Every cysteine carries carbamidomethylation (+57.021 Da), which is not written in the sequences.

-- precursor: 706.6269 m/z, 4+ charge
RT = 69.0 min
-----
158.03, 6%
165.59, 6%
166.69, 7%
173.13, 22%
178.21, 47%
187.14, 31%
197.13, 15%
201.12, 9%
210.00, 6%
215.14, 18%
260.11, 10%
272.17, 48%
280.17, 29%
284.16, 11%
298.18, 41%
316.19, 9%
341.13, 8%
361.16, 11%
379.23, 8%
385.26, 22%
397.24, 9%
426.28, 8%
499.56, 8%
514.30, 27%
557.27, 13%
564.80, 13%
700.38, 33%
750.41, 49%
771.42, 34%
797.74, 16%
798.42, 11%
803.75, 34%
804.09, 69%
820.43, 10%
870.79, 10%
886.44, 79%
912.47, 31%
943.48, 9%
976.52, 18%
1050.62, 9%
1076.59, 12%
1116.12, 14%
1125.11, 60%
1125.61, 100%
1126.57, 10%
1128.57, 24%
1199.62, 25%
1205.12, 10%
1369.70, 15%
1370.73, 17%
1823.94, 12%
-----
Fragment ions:
* 173.13 = TV-CO internal
* 187.14 = a2
* 197.13 = b2-H2O
* 201.12 = TV internal
* 215.14 = b2
* 260.11 = VC internal
* 272.17 = y2
* 298.18 = b3-H2O
* 316.19 = b3
* 361.16 = TVC internal
* 385.26 = y3
* 397.24 = b4-H2O
* 426.28 = PTVK internal
* 514.30 = y4
* 564.80 = y8²⁺
* 700.38 = y5
* 750.41 = y19³⁺
* 771.42 = y6
* 803.75 = y20³⁺
* 804.09 = y20³⁺ M+1
* 886.44 = y7
* 912.47 = y15²⁺
* 976.52 = y16²⁺
* 1076.59 = y18²⁺
* 1125.11 = y19²⁺
* 1125.61 = y19²⁺ M+1
* 1128.57 = y8
* 1199.62 = y9
* 1205.12 = y20²⁺
* 1823.94 = y15
Proposed sequence: LTTVCPTVKPQTQGLAK[GG]DAWEIPR - 0.99
Modified residues: a diglycine remnant of ubiquitin on K17
Elemental formula: C124H203N35O38S
Error: +1.3 ppm
Bond coverage: 15 of 23
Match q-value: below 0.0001
From protein: Tyrosine-protein kinase Yes (YES1, P07947)
Protein's organism: Homo sapiens

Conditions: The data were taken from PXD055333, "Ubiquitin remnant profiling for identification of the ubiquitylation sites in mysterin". The sample was taken from Homo sapiens. The sample: strain: HEK293T; material: cells; genotype: mysterin RING finger mutant (H4014N) overexpression; extract: K-ε-GG ubiquitin remnant peptide enrichment. For digestion, trypsin was used. Instrument: Orbitrap Fusion Lumos (fragmentation by HCD).